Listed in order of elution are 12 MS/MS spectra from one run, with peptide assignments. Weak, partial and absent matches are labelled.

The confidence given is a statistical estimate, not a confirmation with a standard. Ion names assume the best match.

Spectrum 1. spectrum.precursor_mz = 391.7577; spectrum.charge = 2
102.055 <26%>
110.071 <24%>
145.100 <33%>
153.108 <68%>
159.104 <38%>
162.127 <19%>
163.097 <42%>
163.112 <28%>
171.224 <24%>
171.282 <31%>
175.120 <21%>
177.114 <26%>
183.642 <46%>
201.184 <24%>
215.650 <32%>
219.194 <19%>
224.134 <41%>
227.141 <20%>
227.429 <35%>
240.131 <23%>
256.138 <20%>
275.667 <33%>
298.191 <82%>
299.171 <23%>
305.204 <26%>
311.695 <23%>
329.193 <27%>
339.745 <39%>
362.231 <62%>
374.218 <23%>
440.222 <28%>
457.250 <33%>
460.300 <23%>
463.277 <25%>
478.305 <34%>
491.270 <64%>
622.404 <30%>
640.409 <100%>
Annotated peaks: none made
Peptide matches: unidentified

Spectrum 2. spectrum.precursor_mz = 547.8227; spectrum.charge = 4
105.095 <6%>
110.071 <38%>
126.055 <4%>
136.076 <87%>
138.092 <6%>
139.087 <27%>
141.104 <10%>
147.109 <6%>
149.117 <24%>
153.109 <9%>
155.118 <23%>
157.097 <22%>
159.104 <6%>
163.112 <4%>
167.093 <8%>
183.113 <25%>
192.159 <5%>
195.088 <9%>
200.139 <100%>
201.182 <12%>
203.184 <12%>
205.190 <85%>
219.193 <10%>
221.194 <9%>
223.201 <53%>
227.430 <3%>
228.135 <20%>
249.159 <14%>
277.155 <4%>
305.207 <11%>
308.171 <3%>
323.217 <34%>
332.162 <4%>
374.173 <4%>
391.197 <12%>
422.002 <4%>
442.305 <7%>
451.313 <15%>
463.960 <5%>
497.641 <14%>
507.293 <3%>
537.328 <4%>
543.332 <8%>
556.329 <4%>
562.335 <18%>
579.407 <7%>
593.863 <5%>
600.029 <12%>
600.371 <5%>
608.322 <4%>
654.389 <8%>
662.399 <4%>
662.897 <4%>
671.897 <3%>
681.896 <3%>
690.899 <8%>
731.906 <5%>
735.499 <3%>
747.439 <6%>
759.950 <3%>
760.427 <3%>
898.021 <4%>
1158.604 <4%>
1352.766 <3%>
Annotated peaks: {"110.07": "immonium H", "136.08": "immonium Y", "305.21": "whole tag", "308.17": "LGH internal", "442.31": "y2(2+)", "451.31": "y1", "543.33": "y4(2+)", "593.86": "y5(2+)", "662.40": "y6(2+)", "662.90": "y6(2+) 13C", "681.90": "y7-18(2+)", "690.90": "y7(2+)", "747.44": "y8(2+)"}
Peptide matches:
1. (+304.21)-NLYLGHTSDK(+304.21)K(+304.21) - 80%

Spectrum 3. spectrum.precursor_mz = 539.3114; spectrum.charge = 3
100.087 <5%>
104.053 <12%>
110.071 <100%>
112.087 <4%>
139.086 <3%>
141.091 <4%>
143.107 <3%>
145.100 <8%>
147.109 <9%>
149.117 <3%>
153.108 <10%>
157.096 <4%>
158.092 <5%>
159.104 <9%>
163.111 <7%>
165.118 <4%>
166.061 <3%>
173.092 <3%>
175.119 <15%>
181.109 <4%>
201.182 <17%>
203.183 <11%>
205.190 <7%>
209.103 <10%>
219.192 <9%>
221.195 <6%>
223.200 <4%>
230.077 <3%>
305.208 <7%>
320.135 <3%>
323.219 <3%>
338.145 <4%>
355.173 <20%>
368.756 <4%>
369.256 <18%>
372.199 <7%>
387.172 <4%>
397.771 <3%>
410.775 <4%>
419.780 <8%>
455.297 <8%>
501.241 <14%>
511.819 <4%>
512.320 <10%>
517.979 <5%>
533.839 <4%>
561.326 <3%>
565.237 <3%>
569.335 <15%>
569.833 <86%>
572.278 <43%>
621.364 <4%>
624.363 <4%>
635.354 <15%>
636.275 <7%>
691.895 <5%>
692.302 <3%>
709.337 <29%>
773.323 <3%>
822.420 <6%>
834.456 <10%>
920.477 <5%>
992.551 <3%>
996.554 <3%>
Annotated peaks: none made
Peptide matches: no confident match

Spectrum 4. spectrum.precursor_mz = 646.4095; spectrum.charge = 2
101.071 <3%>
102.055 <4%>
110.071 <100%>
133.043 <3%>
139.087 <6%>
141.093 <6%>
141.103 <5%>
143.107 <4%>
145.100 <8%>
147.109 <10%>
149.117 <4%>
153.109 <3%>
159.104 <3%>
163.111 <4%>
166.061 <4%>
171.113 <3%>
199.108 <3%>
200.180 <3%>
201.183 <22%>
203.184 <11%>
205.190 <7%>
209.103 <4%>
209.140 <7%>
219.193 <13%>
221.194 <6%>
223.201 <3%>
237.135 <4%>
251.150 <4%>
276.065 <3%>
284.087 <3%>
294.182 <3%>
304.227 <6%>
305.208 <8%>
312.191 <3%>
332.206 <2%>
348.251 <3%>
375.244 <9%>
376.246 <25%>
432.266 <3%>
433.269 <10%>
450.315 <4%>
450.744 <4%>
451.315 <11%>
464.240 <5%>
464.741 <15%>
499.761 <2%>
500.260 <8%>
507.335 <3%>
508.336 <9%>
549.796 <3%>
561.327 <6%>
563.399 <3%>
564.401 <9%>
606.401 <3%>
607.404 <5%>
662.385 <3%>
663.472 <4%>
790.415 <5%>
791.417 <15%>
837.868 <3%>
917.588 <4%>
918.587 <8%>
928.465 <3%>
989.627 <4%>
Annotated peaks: none made
Peptide matches: no peptide assigned

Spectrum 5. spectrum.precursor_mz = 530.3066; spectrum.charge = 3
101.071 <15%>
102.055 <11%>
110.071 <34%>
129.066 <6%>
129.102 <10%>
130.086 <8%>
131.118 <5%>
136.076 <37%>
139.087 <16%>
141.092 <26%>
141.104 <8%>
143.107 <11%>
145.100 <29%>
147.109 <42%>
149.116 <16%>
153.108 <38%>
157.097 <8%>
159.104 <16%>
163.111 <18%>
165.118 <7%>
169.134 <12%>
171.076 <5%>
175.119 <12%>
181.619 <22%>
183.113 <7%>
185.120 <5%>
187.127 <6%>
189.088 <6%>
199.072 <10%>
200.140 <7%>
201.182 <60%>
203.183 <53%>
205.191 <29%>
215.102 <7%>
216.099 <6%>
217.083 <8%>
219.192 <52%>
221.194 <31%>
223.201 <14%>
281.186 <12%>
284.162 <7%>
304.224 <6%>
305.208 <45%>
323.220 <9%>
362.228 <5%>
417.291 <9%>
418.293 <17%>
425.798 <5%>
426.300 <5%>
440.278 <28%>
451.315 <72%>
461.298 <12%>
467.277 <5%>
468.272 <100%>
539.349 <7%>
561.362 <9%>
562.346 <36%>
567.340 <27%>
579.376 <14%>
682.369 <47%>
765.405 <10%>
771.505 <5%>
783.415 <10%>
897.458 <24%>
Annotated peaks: {"101.07": "immonium Q", "136.08": "immonium Y", "305.21": "whole tag", "440.28": "a1", "451.32": "y1", "468.27": "b1", "539.35": "a2", "561.36": "y2-18", "562.35": "y2-17", "567.34": "b2", "579.38": "y2", "682.37": "b3", "765.41": "b4-18", "783.42": "b4", "897.46": "b5"}
Peptide matches:
1. (+304.21)-YVDTNLQK(+304.21) - 95%
Mods: an iTRAQ 8-plex tag on the N-terminus and an iTRAQ 8-plex tag on K8
Order taken from the database: none

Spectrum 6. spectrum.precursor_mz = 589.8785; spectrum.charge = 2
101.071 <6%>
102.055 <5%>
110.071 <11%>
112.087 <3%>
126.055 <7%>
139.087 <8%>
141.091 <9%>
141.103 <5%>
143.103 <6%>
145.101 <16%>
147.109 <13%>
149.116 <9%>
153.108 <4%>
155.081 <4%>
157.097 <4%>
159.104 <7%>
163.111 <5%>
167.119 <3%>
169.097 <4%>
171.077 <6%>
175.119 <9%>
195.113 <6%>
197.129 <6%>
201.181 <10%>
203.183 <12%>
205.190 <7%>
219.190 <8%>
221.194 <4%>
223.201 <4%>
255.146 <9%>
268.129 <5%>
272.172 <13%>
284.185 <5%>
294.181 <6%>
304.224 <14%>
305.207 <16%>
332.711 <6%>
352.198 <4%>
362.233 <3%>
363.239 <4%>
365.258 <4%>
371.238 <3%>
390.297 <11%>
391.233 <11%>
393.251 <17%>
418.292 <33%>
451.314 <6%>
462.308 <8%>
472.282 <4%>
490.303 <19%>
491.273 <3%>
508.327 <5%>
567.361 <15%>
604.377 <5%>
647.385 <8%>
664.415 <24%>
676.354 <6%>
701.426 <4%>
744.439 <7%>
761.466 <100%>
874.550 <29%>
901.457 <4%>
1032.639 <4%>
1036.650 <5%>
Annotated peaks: {"112.09": "immonium R-17", "175.12": "y1", "255.15": "y2-17", "272.17": "y2", "284.19": "y5(2+)", "294.18": "PPV internal", "332.71": "y6(2+)", "371.24": "y3", "390.30": "a1", "391.23": "PPPV internal", "393.25": "PPVV internal", "418.29": "b1", "490.30": "PPPVV internal", "567.36": "y5", "647.39": "y6-17", "664.42": "y6", "744.44": "y7-17", "761.47": "y7"}
Peptide matches:
1. (+304.21)-LPPPVVPR - 80%

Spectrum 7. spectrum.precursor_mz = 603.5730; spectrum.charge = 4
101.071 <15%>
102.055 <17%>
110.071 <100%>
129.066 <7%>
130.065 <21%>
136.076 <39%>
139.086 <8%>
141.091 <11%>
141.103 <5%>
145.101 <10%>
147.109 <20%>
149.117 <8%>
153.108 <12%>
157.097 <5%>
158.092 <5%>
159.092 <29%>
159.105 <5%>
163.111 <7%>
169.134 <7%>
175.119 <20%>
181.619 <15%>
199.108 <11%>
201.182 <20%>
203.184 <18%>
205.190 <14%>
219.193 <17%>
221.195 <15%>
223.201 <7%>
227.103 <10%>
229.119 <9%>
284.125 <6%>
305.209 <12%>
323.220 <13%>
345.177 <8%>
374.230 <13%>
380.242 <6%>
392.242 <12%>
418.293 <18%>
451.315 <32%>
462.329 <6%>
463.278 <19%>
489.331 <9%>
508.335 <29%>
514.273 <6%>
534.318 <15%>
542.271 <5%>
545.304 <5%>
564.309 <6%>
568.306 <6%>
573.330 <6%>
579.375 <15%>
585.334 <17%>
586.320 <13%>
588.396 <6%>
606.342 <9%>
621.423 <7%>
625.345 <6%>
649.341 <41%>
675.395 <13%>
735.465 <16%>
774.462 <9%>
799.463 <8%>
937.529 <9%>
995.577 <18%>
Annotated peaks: {"102.06": "immonium E", "110.07": "immonium H", "136.08": "immonium Y", "284.13": "ADP internal", "305.21": "whole tag", "392.24": "b1", "451.32": "y1", "463.28": "b2", "534.32": "b3", "649.34": "b4", "799.46": "y4", "995.58": "y6"}
Peptide matches:
1. (+304.21)-SAADPEGYLAHPVNAYK(+304.21) - 80%

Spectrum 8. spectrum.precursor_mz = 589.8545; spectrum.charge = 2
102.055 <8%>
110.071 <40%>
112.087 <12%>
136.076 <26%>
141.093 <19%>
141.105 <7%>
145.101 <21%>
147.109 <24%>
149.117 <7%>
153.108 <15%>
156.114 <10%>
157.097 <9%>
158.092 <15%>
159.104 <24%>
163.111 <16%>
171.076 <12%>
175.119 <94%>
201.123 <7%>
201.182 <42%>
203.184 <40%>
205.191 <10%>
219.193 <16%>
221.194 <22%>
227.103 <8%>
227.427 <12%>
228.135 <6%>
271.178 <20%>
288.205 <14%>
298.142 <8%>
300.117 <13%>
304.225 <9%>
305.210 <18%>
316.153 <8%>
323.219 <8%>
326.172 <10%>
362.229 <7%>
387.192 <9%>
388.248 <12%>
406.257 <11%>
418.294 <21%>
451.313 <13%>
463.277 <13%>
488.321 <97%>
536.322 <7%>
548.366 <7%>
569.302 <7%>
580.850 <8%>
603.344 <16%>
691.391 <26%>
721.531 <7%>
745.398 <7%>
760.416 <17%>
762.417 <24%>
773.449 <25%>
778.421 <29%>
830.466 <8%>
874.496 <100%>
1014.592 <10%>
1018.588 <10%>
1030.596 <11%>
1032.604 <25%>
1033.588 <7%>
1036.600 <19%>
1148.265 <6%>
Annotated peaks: {"112.09": "immonium R-17", "158.09": "y1-17", "175.12": "y1", "271.18": "y2-17", "288.21": "y2", "305.21": "whole tag", "406.26": "b1", "463.28": "b2", "488.32": "y4", "548.37": "a3", "580.85": "precursor-18(2+)", "603.34": "y5", "691.39": "b4", "760.42": "b5-18", "773.45": "y7", "778.42": "b5"}
Peptide matches:
1. (+304.21)-TGLDSIIR - 95%
Mods: an iTRAQ 8-plex tag on the N-terminus
Order taken from the database: none

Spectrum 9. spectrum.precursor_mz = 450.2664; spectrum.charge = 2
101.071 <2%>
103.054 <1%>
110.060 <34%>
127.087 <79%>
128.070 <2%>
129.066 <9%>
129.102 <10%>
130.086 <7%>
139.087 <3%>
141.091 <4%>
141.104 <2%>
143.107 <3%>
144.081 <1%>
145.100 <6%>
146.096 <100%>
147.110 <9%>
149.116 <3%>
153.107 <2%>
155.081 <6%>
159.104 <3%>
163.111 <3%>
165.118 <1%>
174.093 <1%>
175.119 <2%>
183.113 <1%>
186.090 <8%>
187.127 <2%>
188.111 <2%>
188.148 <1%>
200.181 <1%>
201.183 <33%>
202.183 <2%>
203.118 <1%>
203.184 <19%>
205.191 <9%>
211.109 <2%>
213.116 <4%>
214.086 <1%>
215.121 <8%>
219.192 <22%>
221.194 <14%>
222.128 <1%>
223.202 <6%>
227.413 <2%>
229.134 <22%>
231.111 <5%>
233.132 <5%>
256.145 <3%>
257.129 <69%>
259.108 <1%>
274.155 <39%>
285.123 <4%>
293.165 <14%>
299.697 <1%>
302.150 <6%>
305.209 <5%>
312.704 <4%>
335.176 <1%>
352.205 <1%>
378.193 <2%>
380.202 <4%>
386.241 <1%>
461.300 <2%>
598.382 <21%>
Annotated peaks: none made
Peptide matches: unassigned

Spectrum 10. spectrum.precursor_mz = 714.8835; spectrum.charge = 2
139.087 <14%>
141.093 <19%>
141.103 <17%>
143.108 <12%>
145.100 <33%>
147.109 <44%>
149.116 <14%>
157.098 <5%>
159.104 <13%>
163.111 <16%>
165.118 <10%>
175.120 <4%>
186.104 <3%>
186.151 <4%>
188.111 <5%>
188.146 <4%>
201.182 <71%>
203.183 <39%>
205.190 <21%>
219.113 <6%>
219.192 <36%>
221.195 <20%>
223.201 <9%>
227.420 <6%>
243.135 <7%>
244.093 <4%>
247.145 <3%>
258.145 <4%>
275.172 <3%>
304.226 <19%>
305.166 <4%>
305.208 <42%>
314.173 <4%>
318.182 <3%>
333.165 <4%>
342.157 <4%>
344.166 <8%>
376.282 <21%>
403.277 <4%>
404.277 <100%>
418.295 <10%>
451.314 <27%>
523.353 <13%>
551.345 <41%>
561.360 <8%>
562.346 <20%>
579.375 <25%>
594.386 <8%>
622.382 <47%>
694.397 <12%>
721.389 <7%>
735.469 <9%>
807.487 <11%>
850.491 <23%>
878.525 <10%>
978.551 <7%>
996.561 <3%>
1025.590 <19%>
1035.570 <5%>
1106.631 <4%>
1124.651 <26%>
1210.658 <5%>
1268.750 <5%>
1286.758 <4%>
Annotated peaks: none made
Peptide matches: unidentified
A peptide near this m/z would explain some peaks: (+304.21)-VFALDQK(+304.21)/2 at m/z 714.93, with b2 551.35, y2 579.38, b3 622.38, b4 735.47, y4 807.49, y5 878.53, b6 978.55, y6 1025.59

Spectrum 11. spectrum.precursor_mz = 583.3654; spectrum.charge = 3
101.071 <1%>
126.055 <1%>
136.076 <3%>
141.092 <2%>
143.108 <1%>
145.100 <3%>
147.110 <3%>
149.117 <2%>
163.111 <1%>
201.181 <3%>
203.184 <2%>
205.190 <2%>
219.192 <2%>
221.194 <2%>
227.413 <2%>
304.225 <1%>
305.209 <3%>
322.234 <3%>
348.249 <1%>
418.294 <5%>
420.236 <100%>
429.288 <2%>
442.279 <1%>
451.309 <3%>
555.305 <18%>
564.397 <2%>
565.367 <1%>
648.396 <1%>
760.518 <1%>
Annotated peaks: {"101.07": "immonium Q", "305.21": "whole tag", "418.29": "b1", "429.29": "y5(2+)", "564.40": "y2", "565.37": "b2", "648.40": "b3-18", "760.52": "y4"}
Peptide matches:
1. (+304.21)-LFTQPPPVIK(+304.21) - 90%
Mods: an iTRAQ 8-plex tag on the N-terminus and an iTRAQ 8-plex tag on K10
Order taken from the database: T3-P5, P7-V8, I9-K10

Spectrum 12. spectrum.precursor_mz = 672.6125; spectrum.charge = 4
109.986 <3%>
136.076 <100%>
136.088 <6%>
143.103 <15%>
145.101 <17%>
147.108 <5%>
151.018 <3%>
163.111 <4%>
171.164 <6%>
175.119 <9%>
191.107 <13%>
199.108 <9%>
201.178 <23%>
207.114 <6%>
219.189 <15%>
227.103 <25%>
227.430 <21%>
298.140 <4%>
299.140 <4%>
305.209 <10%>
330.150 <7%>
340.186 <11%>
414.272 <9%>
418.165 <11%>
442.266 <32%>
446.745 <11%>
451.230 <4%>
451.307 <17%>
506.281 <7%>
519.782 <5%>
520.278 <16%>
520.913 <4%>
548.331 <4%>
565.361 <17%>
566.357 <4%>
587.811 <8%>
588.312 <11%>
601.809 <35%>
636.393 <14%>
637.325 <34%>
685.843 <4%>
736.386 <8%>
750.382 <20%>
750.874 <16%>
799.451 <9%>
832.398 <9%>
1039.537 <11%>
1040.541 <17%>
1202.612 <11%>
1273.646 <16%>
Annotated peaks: none made
Peptide matches: unidentified

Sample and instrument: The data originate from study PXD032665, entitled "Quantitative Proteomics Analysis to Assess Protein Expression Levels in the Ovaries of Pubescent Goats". Source organism: Capra hircus. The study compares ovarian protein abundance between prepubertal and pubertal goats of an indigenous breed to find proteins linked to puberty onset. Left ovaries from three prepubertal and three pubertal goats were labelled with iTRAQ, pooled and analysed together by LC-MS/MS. The sample: strain: Anhui white goat; material: ovary; itraq mix: prepubertal and pubertal ovaries. The proteins underwent trypsin digestion. Acquired on Q Exactive HF.